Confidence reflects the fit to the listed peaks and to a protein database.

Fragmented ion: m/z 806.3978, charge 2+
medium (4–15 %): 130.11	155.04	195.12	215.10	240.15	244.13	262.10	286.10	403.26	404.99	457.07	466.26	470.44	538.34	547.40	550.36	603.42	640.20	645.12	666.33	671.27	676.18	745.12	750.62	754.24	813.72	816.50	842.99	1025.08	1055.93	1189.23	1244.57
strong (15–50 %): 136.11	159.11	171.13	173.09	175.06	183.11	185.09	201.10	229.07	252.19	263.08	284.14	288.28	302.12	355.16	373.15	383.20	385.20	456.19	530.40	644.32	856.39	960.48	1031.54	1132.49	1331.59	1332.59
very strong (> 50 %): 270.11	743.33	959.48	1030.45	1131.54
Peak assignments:
175.06: y1
183.11: b2-H3PO4
263.08: b2-H2O
270.11: b3-H3PO4 or y2-H2O
288.28: y2
383.20: b4-H3PO4
385.20: y3-NH3
644.32: y5
666.33: y12^2
743.33: y6
856.39: y7
959.48: y8
960.48: y8 iso1
1030.45: y9
1031.54: y9 iso1
1131.54: y10
1132.49: y10 iso1
1244.57: y11
1331.59: y12
1332.59: y12 iso1
Top hit: VT[Phospho]SLTACLVNQNLR
Match probability: 0.50
Alternative assignments: VTS[Phospho]LTACLVNQNLR 0.45
The site of the modification is ambiguous.
Protein: Thy-1 membrane glycoprotein (Thy1, P01831) | Location: 22-35

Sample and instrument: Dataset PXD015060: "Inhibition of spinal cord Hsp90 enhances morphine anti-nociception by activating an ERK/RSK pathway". Sample organism: Mus musculus. Sample details: material: spinal cord lysate; extract: SDS-PAGE gel slice, in-gel trypsin digest. For these measurements the instrument was Orbitrap Fusion Lumos. The fragment scans are low resolution (about ±0.5 m/z).